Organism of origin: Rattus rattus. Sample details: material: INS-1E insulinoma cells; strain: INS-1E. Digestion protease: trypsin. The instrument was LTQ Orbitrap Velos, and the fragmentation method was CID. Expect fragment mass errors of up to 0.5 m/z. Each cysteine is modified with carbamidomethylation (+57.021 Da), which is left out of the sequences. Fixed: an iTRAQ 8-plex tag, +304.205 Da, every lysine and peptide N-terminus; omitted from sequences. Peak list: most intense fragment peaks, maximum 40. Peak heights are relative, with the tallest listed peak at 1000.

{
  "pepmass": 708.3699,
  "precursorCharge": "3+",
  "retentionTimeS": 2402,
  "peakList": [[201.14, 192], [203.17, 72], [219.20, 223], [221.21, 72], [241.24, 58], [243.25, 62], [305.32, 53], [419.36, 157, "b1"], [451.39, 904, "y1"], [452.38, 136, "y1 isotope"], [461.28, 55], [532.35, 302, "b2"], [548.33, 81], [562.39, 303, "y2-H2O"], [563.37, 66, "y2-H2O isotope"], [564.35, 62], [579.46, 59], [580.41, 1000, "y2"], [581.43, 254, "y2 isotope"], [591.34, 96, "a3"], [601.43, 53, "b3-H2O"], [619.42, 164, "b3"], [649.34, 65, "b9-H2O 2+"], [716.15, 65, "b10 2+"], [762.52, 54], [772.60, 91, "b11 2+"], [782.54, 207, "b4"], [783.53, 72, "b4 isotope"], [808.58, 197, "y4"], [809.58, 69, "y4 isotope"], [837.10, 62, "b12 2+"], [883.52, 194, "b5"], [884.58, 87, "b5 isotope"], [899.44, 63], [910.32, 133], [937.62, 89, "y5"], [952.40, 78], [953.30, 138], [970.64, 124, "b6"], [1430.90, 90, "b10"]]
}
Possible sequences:
#1 NLSYTSSEEDLEK (confidence 0.99)
Modifications: only the fixed ones
Precursor mass error: -0.6 ppm
Intensity explained: 77%
Cleavages seen: 11 of 12
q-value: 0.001
Measured neutral mass: 2122.088 Da